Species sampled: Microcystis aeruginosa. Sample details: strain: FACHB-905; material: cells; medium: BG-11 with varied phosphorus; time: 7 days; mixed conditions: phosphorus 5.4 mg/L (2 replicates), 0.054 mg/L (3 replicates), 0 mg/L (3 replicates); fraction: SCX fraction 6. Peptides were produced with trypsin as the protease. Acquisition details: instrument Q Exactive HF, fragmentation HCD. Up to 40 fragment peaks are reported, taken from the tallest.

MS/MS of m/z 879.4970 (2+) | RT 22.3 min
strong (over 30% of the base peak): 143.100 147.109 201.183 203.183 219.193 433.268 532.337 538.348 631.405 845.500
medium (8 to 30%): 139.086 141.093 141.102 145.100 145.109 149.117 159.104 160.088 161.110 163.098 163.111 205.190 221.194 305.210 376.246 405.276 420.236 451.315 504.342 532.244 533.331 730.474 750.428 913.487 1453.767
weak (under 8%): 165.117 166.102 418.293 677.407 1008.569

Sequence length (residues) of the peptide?
Residue count: 10.

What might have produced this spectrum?
[+304.2054]-QVVVDYPDSK[+304.2054] (very high)

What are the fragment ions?
305.21 -> tag ion | 405.28 -> a1 | 433.27 -> b1 | 451.32 -> y1 | 504.34 -> a2 | 532.34 -> b2 | 538.35 -> y2 | 631.41 -> b3 | 730.47 -> b4 | 750.43 -> y4 | 845.50 -> b5 | 913.49 -> y5 | 1008.57 -> b6

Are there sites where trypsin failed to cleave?
No site was missed.